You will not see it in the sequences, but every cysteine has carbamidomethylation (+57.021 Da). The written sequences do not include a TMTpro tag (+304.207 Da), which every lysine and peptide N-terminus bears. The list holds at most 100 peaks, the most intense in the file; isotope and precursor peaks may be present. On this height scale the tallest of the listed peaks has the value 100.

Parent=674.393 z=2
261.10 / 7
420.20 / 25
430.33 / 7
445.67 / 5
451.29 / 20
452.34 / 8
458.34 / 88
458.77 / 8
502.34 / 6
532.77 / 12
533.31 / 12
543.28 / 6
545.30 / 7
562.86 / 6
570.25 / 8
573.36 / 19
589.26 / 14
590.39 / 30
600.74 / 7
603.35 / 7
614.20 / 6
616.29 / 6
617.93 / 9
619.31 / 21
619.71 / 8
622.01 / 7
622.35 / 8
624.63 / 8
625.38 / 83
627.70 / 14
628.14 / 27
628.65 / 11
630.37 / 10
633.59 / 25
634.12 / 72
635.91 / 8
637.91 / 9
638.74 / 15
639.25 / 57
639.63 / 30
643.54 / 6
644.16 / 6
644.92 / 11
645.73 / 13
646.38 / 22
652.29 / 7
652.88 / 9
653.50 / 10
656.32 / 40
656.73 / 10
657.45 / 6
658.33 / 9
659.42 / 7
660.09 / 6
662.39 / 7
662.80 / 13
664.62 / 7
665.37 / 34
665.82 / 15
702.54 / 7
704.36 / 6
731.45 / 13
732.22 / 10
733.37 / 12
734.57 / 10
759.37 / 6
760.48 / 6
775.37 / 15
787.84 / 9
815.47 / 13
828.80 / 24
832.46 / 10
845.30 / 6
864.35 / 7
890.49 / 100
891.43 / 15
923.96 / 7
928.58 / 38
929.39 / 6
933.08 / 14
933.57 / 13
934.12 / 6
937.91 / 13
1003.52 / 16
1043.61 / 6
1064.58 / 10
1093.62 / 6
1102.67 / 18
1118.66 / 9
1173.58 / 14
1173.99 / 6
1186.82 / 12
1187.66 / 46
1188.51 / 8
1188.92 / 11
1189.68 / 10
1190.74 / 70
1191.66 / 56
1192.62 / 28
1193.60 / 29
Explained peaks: b5 at 890.49 | y4 at 458.34 | y8 at 928.58 | precursor-H2O++ at 665.37 | b1 at 420.20 | b3 at 646.38 | y5 at 573.36 | b7 at 1102.67 | b6 at 1003.52 | b4 at 775.37 | b5 13C at 891.43 | b8 at 1173.58 | y7 at 815.47 | b2 at 533.31 | y6 at 702.54 | y8 13C at 929.39
Likeliest peptide: DLLEDIVAR
Conf.: very strong, 99%
Formula: C53[13C]7H103N13[15N]2O19
Monoisotopic mass: 1346.7730 Da
Explained intensity: 26%
Cleavages seen: 8 of 8
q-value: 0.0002
Source protein: asparagine synthase (glutamine-hydrolyzing) (KY5_0589c, A0A291Q285)
Precursor neutral mass: 1346.771 Da

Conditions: The analysed material came from Streptomyces formicae. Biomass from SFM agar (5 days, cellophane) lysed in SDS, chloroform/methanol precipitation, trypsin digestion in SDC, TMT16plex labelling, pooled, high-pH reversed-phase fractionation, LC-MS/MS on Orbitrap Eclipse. Recorded for this sample: material: whole-cell biomass; medium: SFM agar; time: 5 days growth. Digestion of the proteins employed trypsin. Fragment spectra were generated by CID and measured on Orbitrap Eclipse. Expect fragment mass errors of up to 0.5 m/z.